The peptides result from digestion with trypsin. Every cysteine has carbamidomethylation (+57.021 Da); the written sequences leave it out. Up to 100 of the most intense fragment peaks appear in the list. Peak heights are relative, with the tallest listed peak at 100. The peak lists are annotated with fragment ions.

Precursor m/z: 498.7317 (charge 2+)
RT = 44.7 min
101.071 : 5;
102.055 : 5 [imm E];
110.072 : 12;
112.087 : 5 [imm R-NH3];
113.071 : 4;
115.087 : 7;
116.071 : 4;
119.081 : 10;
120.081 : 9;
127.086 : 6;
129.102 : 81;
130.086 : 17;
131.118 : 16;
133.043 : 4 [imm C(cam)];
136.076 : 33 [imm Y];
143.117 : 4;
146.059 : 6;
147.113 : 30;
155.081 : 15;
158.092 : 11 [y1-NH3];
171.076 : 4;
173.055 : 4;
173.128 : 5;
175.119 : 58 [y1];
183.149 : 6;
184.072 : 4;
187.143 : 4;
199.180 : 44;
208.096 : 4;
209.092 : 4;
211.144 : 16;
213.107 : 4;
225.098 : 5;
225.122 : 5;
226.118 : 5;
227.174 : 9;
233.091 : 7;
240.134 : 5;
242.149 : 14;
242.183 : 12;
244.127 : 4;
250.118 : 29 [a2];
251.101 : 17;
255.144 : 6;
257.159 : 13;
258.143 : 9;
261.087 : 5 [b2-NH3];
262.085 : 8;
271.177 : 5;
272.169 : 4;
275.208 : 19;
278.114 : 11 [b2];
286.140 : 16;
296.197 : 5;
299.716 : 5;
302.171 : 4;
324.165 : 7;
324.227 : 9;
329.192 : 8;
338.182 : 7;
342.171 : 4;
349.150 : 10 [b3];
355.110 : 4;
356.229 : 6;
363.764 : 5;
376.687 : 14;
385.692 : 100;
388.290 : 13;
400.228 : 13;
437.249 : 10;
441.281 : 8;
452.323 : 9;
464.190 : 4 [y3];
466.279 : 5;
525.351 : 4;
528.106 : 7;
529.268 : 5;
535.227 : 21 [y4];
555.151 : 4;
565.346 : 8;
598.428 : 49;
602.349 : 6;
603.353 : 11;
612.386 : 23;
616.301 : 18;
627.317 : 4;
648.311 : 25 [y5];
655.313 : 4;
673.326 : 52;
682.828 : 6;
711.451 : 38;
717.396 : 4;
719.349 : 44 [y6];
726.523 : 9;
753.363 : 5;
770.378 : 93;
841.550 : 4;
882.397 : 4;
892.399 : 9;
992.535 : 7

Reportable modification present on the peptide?
No reportable modification.

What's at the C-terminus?
It is arginine (R).

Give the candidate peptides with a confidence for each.
NYAIACER
Assignment confidence: 0.99
Another precursor seems to contribute: ILPGSEAGPR (2+, m/z 498.78): b2 227.174, y2 272.169, b3 324.227, y3 329.192, y4 400.228, y5 529.268, y6 616.301, y7 673.326, y8 770.378